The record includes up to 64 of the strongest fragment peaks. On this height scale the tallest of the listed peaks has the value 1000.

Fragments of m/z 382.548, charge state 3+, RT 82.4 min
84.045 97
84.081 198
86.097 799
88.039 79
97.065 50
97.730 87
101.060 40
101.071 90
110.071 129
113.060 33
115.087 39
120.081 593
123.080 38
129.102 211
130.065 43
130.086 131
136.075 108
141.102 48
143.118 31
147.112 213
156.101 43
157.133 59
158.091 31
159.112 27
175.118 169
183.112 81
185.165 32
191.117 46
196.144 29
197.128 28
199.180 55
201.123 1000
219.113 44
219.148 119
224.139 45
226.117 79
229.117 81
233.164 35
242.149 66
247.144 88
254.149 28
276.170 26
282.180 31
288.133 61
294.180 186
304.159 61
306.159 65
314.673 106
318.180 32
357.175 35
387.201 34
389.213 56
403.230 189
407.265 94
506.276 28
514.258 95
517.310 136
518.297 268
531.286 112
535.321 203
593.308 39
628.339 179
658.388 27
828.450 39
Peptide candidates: {"VFASLPQVER": "99%"}
PTMs: none
Chemical formula: C52H84N14O15
Intensity explained: 62%
Bonds covered: 7 of 9
Source protein: WD repeat-containing protein 1 (Wdr1, O88342)
Residues: 8-17
Species: Mus musculus
Residues whose order the peaks leave open: V1-F2, S4-L5
Identified fragments:
84.045 97 (imm(E-H2O))
84.081 198 (none)
86.097 799 (imm(L/I))
88.039 79 (none)
97.065 50 (none)
97.730 87 (none)
101.060 40 (none)
101.071 90 (imm(Q))
110.071 129 (none)
113.060 33 (none)
115.087 39 (none)
120.081 593 (imm(F))
123.080 38 (none)
129.102 211 (none)
130.065 43 (none)
130.086 131 (none)
136.075 108 (none)
141.102 48 (none)
143.118 31 (none)
147.112 213 (none)
156.101 43 (none)
157.133 59 (none)
158.091 31 (y1-NH3)
159.112 27 (none)
175.118 169 (y1)
183.112 81 (internal SL-H2O)
185.165 32 (none)
191.117 46 (internal FA-CO)
196.144 29 (none)
197.128 28 (none)
199.180 55 (none)
201.123 1000 (internal SL)
219.113 44 (internal FA)
219.148 119 (a2)
224.139 45 (none)
226.117 79 (internal PQ)
229.117 81 (internal VE)
233.164 35 (none)
242.149 66 (none)
247.144 88 (b2)
254.149 28 (none)
276.170 26 (none)
282.180 31 (none)
288.133 61 (none)
294.180 186 (none)
304.159 61 (y2)
306.159 65 (y5-NH3(2+))
314.673 106 (y5(2+))
318.180 32 (b3)
357.175 35 (internal QVE)
387.201 34 (b4-H2O)
389.213 56 (none)
403.230 189 (y3)
407.265 94 (none)
506.276 28 (none)
514.258 95 (y4-NH3)
517.310 136 (none)
518.297 268 (b5)
531.286 112 (y4)
535.321 203 (none)
593.308 39 (none)
628.339 179 (y5)
658.388 27 (none)
828.450 39 (y7)

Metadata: The sample was obtained from Mus musculus. Digested with trypsin. Recorded with HCD fragmentation (instrument: Q Exactive Plus).